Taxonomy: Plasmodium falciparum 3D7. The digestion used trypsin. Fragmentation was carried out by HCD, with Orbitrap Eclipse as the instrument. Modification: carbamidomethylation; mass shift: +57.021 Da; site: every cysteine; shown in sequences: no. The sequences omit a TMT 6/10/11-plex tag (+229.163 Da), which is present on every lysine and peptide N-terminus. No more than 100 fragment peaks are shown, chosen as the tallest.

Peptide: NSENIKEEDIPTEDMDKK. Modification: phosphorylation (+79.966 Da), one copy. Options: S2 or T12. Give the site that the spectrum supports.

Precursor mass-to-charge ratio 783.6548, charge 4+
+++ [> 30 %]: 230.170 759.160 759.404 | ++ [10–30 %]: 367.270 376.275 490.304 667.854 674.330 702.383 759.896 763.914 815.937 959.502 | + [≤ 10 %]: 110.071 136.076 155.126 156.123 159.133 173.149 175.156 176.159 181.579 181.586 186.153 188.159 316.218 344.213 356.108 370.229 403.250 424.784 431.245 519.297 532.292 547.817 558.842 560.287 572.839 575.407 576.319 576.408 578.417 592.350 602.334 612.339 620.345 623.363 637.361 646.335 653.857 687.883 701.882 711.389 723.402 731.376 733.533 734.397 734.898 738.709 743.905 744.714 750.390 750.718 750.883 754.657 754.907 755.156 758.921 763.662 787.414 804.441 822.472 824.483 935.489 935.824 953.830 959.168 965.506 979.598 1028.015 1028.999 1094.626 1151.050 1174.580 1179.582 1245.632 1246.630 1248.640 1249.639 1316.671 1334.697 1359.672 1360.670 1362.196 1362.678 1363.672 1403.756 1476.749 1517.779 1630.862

Assigned site T12: NSENIKEEDIPT[+79.9663]EDMDKK. For b4 at 674.330, b5 at 787.414 and b10++ at 815.937, T12 gives a match and placement on S2 gives none.

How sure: 99%
Assigned peaks: 376.275 y1; 733.533 y2; 367.270 y2++; 424.784 y3++; 979.598 y4; 490.304 y4++; 1094.626 y5; 547.817 y5++; 612.339 y6++; 344.213 b1; 431.245 b2; 560.287 b3; 674.330 b4; 787.414 b5; 572.839 b6++; 637.361 b7++; 701.882 b8++; 1517.779 b9; 1630.862 b10; 815.937 b10++; 653.857 y7-H3PO4++; 1403.756 y8-H3PO4; 702.383 y8-H3PO4++; 758.921 y9-H3PO4++; 750.390 b9-H2O++; 750.883 b9-NH3++; 1028.015 b14-H3PO4++; 1151.050 b16-H3PO4++; 316.218 a1; 403.250 a2; 532.292 a3; 646.335 a4; 759.160 p-H3PO4++++; 731.376 int. KEED; 230.170 tag ion